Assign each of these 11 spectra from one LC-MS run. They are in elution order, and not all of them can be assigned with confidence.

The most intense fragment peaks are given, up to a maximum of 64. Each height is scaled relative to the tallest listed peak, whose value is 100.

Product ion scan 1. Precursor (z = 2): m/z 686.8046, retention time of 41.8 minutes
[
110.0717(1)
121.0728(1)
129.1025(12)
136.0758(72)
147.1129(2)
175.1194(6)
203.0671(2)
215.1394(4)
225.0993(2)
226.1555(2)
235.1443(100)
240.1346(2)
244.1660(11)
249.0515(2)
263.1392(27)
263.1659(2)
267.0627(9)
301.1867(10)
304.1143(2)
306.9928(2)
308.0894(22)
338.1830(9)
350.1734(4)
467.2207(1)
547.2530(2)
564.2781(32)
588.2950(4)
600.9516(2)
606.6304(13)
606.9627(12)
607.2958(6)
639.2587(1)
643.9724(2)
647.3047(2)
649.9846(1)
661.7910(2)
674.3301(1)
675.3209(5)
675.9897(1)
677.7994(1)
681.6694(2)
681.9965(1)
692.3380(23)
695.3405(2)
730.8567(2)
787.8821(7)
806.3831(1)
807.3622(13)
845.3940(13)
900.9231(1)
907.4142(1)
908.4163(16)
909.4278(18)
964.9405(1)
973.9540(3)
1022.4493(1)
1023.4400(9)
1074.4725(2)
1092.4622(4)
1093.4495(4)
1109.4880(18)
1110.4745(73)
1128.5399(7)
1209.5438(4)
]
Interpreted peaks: imm(Y) (136.08) | y1 (175.12) | internal SD (203.07) | a2 (235.14) | b2 (263.14) | internal SDT (304.11) | y2 (338.18) | b3 (350.17) | y3 (467.22) | y4-NH3 (547.25) | y4 (564.28) | y5-H2O (674.33) | p-H2O++ (677.80) | y5 (692.34) | y6 (807.36) | y7 (908.42) | y7 isotope (909.43) | y8 (1023.44) | y9-H2O (1092.46) | y9-NH3 (1093.45) | y9 (1110.47) | y10 (1209.54)
Potential peptides:
#1 YVSDTN[+0.9840]QPEYR | very strong

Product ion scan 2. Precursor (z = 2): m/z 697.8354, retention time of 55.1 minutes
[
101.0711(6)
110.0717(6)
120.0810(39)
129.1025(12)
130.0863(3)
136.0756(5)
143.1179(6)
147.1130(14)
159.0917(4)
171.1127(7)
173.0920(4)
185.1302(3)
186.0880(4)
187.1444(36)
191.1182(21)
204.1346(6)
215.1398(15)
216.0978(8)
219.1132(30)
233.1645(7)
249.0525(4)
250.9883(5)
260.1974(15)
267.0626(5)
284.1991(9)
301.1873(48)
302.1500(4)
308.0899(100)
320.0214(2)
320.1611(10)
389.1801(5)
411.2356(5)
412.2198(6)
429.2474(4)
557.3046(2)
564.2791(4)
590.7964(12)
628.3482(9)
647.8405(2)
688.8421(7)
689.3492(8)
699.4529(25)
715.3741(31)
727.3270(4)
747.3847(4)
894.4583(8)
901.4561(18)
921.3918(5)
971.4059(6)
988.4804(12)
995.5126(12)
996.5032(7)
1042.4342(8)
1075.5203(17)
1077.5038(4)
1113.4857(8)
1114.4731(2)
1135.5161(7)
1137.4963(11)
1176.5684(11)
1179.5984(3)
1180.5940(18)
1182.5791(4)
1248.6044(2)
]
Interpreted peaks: imm(Q) (101.07) | imm(F) (120.08) | y1-H2O (129.10) | y1-NH3 (130.09) | y1 (147.11) | imm(W) (159.09) | internal AT (173.09) | a2 (191.12) | y2 (204.13) | b2 (219.11) | y3 (301.19) | b3-H2O (302.15) | b3 (320.16) | b4-H2O (389.18) | y4-H2O (411.24) | y4-NH3 (412.22) | y4 (429.25) | y5 (557.30) | y6 (628.35) | y7 (715.37) | y8 (901.46) | y9 (988.48) | y10 (1075.52) | y11 (1176.57)
Potential peptides:
#1 FATSSWSAQQPGK | strong

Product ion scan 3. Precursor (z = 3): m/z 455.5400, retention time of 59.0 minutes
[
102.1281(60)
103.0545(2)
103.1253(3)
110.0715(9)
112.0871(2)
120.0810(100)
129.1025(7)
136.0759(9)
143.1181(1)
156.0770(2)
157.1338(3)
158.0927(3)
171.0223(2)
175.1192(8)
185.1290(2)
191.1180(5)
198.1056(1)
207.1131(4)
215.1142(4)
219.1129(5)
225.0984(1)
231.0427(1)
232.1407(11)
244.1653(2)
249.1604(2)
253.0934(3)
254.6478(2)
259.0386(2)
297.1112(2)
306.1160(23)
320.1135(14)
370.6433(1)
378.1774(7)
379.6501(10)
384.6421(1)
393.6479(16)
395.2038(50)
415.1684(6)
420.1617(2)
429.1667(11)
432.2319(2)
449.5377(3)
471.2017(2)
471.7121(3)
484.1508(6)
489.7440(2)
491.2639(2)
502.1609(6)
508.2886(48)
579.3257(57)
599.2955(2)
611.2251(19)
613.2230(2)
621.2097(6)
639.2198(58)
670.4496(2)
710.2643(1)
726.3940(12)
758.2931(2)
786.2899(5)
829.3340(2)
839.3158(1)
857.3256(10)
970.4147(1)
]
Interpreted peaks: imm(H) (110.07) | imm(R-NH3) (112.09) | imm(F) (120.08) | imm(Y) (136.08) | internal AI-CO (157.13) | y1-NH3 (158.09) | y1 (175.12) | internal AI (185.13) | internal FA-CO (191.12) | y3++ (198.11) | y2-NH3 (215.11) | internal FA (219.11) | internal DH-CO (225.10) | a2 (231.04) | y2 (232.14) | internal DH (253.09) | y4++ (254.65) | b2 (259.04) | b5++ (320.11) | y3-NH3 (378.18) | b6-H2O++ (384.64) | b6++ (393.65) | y3 (395.20) | b7-H2O++ (420.16) | b7++ (429.17) | y7++ (432.23) | p-H2O+++ (449.54) | internal DHFA (471.20) | b4-H2O (484.15) | y8++ (489.74) | y4-NH3 (491.26) | b4 (502.16) | y4 (508.29) | y5 (579.33) | a5 (611.23) | b5-H2O (621.21) | b5 (639.22) | y6 (726.39) | a6 (758.29) | b6 (786.29) | a7 (829.33) | b7-H2O (839.32) | b7 (857.33) | b8 (970.41)
Potential peptides:
#1 C[+39.9949]DKDHFAIYGR | moderate

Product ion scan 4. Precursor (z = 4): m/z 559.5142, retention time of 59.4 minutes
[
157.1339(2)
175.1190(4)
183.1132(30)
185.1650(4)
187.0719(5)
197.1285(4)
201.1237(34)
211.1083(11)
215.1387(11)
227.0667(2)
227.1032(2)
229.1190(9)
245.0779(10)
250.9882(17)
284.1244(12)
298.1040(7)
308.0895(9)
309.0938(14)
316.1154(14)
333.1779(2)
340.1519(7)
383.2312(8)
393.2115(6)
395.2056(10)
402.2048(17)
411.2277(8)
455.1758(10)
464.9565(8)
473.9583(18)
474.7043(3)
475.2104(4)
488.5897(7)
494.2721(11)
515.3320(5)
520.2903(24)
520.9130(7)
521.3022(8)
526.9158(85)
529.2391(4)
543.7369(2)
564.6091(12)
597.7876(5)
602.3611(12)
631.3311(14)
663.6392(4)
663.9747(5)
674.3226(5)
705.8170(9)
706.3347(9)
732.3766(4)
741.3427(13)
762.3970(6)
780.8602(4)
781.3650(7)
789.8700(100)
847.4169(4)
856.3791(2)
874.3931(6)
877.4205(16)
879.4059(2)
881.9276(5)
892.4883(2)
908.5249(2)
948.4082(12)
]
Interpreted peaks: y1 (175.12) | internal DA (187.07) | a2 (201.12) | b2-H2O (211.11) | internal ED-H2O (227.07) | b2 (229.12) | internal ED (245.08) | internal EDA-H2O (298.10) | internal EDA (316.12) | b3-H2O (340.15) | internal LPAT (383.23) | y3 (395.21) | b4-H2O (455.18) | y4 (494.27) | y13+++ (526.92) | y14+++ (564.61) | y9++ (597.79) | y5 (631.33) | y11++ (705.82) | y12++ (741.34) | y13-H2O++ (780.86) | y13-H2O++ isotope (781.37) | y13++ (789.87) | y15++ (881.93)
Potential peptides:
#1 EVEDALPATDREYDHVYGR | moderate

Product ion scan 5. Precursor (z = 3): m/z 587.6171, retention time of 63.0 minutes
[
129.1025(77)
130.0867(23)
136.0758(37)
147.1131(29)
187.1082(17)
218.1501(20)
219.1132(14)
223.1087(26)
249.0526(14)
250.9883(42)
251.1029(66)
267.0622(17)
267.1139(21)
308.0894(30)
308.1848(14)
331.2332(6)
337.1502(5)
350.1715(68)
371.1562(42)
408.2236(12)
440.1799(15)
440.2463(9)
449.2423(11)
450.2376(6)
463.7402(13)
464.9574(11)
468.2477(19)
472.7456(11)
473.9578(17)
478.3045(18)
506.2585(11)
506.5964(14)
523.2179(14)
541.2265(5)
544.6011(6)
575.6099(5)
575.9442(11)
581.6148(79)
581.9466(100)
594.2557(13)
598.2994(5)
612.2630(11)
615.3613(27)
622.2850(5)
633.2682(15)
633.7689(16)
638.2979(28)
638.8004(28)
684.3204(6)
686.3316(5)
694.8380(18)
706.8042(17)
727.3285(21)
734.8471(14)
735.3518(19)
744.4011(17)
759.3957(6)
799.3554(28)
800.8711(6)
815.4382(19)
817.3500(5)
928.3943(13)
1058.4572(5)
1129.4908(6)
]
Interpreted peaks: y1-H2O (129.10) | y1-NH3 (130.09) | y1 (147.11) | y2 (218.15) | y5++ (308.18) | y3 (331.23) | y7++ (408.22) | y8-H2O++ (463.74) | b4-H2O (468.25) | y8++ (472.75) | y4 (478.30) | y13+++ (506.26) | y13+++ isotope (506.60) | y14+++ (544.60) | p-H2O+++ (581.61) | p-NH3+++ (581.95) | y5 (615.36) | b11-H2O++ (633.27) | b11-H2O++ isotope (633.77) | y11++ (638.30) | y11++ isotope (638.80) | b6-H2O (684.32) | y12-NH3++ (686.33) | y12++ (694.84) | b12-H2O++ (706.80) | y6 (744.40) | b7-H2O (799.36) | y7 (815.44) | b7 (817.35) | b8-H2O (928.39)
Potential peptides:
#1 EDKLTDDEAEHFLAK | moderate

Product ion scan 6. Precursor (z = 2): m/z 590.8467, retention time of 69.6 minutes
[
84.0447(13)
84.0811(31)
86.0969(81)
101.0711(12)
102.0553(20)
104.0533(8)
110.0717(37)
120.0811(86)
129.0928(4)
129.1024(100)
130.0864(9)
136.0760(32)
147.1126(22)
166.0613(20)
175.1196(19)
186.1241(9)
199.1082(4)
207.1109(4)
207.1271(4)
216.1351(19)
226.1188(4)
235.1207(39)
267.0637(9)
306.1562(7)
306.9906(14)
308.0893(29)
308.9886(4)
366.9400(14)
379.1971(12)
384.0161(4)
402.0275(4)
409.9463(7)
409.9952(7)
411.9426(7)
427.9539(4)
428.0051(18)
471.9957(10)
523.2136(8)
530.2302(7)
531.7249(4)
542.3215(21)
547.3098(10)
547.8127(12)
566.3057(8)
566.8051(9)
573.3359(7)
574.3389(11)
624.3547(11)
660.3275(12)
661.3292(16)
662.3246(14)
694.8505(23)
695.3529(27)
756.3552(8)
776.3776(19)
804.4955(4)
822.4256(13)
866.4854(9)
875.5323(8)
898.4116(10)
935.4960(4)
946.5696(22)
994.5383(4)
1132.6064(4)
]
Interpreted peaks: imm(Q-NH3) (84.04) | imm(K-NH3) (84.08) | imm(L/I) (86.10) | imm(Q) (101.07) | imm(H) (110.07) | imm(F) (120.08) | y1-H2O (129.10) | y1-NH3 (130.09) | y1 (147.11) | a2 (207.13) | b2 (235.12) | b3 (306.16) | y10++ (542.32) | y7 (804.50) | b8 (822.43) | y8 (875.53) | y9 (946.57)
Potential peptides:
#1 PHAAFGLQLVK | very strong

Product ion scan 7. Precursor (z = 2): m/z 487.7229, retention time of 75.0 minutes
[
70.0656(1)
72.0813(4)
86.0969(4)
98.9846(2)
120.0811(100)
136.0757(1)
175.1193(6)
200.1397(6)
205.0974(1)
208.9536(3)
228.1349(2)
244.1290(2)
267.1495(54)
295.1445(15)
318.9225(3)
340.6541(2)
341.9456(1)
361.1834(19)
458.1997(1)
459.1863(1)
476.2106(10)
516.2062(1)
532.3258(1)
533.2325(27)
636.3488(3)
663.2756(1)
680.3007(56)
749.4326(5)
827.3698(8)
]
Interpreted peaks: imm(F) (120.08) | y1 (175.12) | internal FG (205.10) | a2 (267.15) | b2 (295.14) | y6++ (340.65) | y3 (361.18) | y4-H2O (458.20) | y4-NH3 (459.19) | y4 (476.21) | y5-NH3 (516.21) | y5 (533.23) | y6-NH3 (663.28) | y6 (680.30) | y7 (827.37)
Potential peptides:
#1 FFFGN[+0.9840]GER | very strong

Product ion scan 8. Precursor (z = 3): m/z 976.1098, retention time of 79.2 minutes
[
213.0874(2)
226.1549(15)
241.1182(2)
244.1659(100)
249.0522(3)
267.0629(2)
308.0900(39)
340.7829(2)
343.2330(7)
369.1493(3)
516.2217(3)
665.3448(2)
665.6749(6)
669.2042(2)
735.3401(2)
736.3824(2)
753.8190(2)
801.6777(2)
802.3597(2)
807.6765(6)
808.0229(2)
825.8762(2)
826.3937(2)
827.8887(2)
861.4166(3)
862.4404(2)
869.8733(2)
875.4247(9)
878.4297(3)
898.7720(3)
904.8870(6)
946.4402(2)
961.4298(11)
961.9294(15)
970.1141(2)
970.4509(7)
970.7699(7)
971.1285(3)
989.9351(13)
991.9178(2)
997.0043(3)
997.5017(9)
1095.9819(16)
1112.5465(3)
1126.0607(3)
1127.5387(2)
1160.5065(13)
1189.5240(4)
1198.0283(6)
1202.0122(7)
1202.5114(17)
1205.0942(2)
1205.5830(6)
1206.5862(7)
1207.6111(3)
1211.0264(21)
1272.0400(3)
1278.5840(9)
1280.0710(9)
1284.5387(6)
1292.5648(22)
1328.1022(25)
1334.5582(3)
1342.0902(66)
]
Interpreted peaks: internal PD (213.09) | y2-H2O (226.15) | y2 (244.17) | y3 (343.23) | y6 (736.38) | b15++ (904.89) | b16++ (961.43) | b16++ isotope (961.93) | p-H2O+++ (970.11) | p-NH3+++ (970.45) | b17++ (989.94) | y17++ (997.00) | b19++ (1095.98) | b20++ (1160.51) | b21-H2O++ (1202.01) | b21-NH3++ (1202.51) | b21++ (1211.03) | b22++ (1292.56) | b23++ (1342.09)
Potential peptides:
#1 C[+39.9949]C[+57.0215]SESLVDRRPC[+57.0215]FSALGPDETYVPK | very weak

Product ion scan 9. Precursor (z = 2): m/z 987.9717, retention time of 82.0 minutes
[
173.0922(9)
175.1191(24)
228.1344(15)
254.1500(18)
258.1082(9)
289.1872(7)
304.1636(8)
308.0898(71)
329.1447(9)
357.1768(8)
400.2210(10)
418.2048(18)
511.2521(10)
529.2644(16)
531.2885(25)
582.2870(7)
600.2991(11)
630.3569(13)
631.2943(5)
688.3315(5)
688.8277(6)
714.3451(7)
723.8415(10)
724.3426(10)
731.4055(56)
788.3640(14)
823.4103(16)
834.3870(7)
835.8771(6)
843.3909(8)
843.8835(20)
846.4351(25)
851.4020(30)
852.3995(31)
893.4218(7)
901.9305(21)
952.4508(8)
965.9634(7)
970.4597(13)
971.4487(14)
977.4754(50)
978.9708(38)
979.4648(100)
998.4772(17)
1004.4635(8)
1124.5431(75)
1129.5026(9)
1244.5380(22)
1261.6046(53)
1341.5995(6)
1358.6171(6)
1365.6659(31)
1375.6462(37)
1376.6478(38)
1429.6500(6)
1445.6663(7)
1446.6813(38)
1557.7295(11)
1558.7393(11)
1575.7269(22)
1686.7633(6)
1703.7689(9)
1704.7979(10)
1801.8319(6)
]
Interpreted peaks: b2 (173.09) | y1 (175.12) | internal VQ (228.13) | b3-H2O (254.15) | internal QE (258.11) | y2 (304.16) | internal QEA (329.14) | internal VQE (357.18) | b4 (400.22) | y3 (418.20) | b5-H2O (511.25) | b5 (529.26) | y4 (531.29) | b6-H2O (582.29) | b6 (600.30) | y5 (630.36) | y11++ (688.33) | y11++ isotope (688.83) | b7 (714.35) | y12++ (723.84) | y12++ isotope (724.34) | y6 (731.41) | y13++ (788.36) | a8 (823.41) | b8-NH3 (834.39) | y14-H2O++ (843.39) | y14-NH3++ (843.88) | y7 (846.44) | b8 (851.40) | y14++ (852.40) | y15-NH3++ (893.42) | y15++ (901.93) | y16++ (952.45) | y8 (977.48) | p-H2O++ (978.97) | p-NH3++ (979.46) | b9 (998.48) | y9 (1124.54) | b10 (1129.50) | b11 (1244.54) | y10 (1261.60) | y11-NH3 (1358.62) | y11 (1375.65) | y11 isotope (1376.65) | y12-NH3 (1429.65) | y12 (1446.68) | b14 (1557.73) | b14 isotope (1558.74) | y13 (1575.73) | y14-NH3 (1686.76) | y14 (1703.77)
Potential peptides:
#1 ATVQEANHFMDTVLNER | very strong

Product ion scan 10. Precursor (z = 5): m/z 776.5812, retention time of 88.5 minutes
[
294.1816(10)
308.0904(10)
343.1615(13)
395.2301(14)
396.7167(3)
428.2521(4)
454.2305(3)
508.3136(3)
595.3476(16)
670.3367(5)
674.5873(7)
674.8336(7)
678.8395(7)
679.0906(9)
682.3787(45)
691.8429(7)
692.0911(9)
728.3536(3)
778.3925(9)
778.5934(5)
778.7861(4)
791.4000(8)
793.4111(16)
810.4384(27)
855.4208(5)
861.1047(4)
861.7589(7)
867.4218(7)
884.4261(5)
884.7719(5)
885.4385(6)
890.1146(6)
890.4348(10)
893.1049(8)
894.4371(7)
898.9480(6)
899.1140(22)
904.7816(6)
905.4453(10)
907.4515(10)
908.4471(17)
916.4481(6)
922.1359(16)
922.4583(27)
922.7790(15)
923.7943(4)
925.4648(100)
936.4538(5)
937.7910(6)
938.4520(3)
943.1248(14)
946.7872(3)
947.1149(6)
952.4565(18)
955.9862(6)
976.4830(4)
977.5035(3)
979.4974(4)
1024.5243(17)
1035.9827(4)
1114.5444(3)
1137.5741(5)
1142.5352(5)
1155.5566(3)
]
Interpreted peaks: y2 (294.18) | b3 (343.16) | y3 (395.23) | y7-H2O++ (396.72) | y8-H2O++ (454.23) | y4 (508.31) | y5 (595.35) | b12++ (670.34) | y6 (682.38) | b14++ (791.40) | y7-NH3 (793.41) | y7 (810.44) | b23+++ (861.10) | b16-NH3++ (890.43) | b16++ (898.95) | b24+++ (899.11) | y8-H2O (907.45) | y8-NH3 (908.45) | y8 (925.46) | b25+++ (952.46) | y9 (1024.52) | b20++ (1137.57)
Potential peptides:
#1 LN[+0.9840]NLAVFHEGKDIESQLNLHYGSNC[+57.0215]VDQSSITFK | weak
#2 LNN[+0.9840]LAVFHEGKDIESQLNLHYGSNC[+57.0215]VDQSSITFK | weak

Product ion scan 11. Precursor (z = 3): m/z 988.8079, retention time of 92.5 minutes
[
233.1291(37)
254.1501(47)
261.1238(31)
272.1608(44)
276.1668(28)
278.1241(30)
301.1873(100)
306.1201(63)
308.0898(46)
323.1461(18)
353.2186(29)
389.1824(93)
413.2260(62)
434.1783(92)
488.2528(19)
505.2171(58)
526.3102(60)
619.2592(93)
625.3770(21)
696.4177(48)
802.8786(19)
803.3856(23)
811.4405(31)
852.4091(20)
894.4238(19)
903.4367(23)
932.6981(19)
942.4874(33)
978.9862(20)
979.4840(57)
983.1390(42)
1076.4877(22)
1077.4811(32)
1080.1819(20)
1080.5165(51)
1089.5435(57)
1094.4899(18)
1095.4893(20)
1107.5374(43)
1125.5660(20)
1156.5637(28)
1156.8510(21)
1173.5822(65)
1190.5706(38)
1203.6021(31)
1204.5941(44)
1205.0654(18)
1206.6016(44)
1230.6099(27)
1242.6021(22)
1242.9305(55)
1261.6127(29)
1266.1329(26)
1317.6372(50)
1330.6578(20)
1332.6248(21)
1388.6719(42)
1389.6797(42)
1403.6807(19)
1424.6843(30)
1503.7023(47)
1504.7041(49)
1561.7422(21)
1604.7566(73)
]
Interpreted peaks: a3 (278.12) | y3 (301.19) | b3 (306.12) | b4 (434.18) | b5 (505.22) | b6 (619.26) | b15++ (852.41) | p-NH3+++ (983.14) | y10 (1089.54) | y21++ (1173.58) | y11 (1190.57) | y22++ (1230.61) | y12 (1261.61) | y23++ (1266.13) | b12 (1332.62) | y25-H2O++ (1389.68) | b13 (1403.68) | y13 (1424.68) | y14 (1561.74)
Potential peptides:
#1 AN[-17.0265]HQANPEFLNLAHYATSTWSAQQPGK | very weak
#2 ANHQ[-17.0265]ANPEFLNLAHYATSTWSAQQPGK | very weak

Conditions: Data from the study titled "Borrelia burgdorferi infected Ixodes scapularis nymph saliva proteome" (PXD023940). The study identifies saliva proteins secreted by Ixodes scapularis nymph ticks, uninfected or infected with Borrelia burgdorferi, to find candidates linked to Lyme disease transmission. Saliva was collected non-invasively from unfed nymphs, from nymphs fed on rabbits every 12 h through 72 h, and from replete-fed nymphs. Each time point was analysed by LC-MS/MS in triplicate. Proteins were digested with trypsin. Measurements were performed with Q Exactive as the instrument.